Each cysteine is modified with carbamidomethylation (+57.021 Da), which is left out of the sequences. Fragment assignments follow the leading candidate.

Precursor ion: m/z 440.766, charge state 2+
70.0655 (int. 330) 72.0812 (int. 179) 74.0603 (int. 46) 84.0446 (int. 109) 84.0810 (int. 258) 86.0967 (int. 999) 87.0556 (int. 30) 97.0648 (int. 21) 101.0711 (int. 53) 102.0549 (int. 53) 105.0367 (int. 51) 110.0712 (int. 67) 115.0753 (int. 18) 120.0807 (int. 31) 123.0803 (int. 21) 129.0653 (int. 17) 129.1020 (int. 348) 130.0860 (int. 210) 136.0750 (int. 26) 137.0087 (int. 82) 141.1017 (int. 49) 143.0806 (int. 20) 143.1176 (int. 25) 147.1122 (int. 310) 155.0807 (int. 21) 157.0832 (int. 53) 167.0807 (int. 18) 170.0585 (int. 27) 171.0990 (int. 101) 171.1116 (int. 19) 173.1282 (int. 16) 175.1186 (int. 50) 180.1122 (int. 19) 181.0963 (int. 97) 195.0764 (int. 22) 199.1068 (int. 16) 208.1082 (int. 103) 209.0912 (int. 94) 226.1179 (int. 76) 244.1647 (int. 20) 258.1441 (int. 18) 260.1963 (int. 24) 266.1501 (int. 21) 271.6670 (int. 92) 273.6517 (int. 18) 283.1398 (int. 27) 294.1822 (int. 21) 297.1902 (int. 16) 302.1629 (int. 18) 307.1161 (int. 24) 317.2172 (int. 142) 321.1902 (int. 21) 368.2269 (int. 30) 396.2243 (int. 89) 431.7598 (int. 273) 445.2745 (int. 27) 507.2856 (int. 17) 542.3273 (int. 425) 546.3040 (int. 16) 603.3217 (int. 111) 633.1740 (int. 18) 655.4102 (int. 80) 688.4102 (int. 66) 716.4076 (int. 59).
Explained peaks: 70.0655 = immonium P, 84.0446 = immonium Q-NH3, 84.0810 = immonium K-NH3, 86.0967 = immonium L/I, 101.0711 = a(1), 129.1020 = y(1)-H2O, 130.0860 = y(1)-NH3, 143.1176 = internal GI-CO, 147.1122 = y(1), 171.1116 = internal GI, 208.1082 = b(2)-H2O, 209.0912 = b(2)-NH3, 226.1179 = b(2), 260.1963 = y(2), 271.6670 = y(5)^2, 283.1398 = internal PQG, 317.2172 = y(3), 321.1902 = b(3)-H2O, 396.2243 = internal LPQG, 431.7598 = precursor-H2O^2, 445.2745 = y(4), 542.3273 = y(5), 546.3040 = b(5)-H2O, 603.3217 = b(6)-H2O, 655.4102 = y(6), 716.4076 = b(7)-H2O
Putative peptide: QPLPQGIK (high)
Calculated mass: 879.5178 Da | Matched intensity: 75% | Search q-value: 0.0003

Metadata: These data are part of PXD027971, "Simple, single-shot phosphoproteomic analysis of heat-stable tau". The study's record names Macaca mulatta and Rattus norvegicus. Sample details: material: dorsolateral prefrontal cortex; time: 19.5 years of age; age group: aged, low tau phosphorylation; extract: heat-stable fraction, total lysate (unenriched). Protease: trypsin. MS instrument: Q Exactive.